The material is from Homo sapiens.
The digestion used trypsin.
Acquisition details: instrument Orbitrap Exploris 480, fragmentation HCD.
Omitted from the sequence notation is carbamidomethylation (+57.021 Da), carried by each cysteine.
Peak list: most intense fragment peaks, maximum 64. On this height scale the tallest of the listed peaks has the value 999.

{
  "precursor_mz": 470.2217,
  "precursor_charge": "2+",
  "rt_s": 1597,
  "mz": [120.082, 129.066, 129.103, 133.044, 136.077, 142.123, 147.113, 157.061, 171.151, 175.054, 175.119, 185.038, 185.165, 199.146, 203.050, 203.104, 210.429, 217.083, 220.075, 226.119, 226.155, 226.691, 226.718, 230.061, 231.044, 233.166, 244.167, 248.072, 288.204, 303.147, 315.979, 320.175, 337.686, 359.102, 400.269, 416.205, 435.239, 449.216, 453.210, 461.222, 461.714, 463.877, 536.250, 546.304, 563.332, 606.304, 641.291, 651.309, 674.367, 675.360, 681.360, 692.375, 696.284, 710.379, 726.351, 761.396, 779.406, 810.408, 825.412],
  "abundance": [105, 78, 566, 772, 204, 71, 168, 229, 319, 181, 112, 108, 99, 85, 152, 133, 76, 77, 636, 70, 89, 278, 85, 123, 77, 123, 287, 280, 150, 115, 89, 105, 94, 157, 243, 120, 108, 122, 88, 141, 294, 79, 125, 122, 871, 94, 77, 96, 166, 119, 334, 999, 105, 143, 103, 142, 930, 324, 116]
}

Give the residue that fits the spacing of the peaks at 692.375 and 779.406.
Spacing 87.031 -> serine (S), residue mass 87.032.

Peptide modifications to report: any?
No modifications to list.

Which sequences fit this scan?
CSEYRPK (confidence 0.99)

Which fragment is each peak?
y1 = 147.113 | y2 = 244.167 | y3 = 400.269 | y4 = 563.332 | y5 = 692.375 | y6 = 779.406 | b2 = 248.072 | b5 = 696.284 | y1-H2O = 129.103 | y2-H2O = 226.155 | y4-NH3 = 546.304 | y5-H2O = 674.367 | y5-H2O^2 = 337.686 | y6-H2O = 761.396 | b2-H2O = 230.061 | b3-H2O = 359.102 | a1 = 133.044 | a2 = 220.075 | precursor-H2O^2 = 461.222 | precursor-NH3^2 = 461.714 | internal-SE = 217.083 | internal-YR = 320.175 | internal-EYR = 449.216 | internal-SEYR = 536.250 | immonium Y = 136.077

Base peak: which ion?
The signal at m/z 692.375 corresponds to y5, namely the last 5 residues (EYRPK), charge 1+.

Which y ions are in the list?
y1, y2, y3, y4, y5 and y6.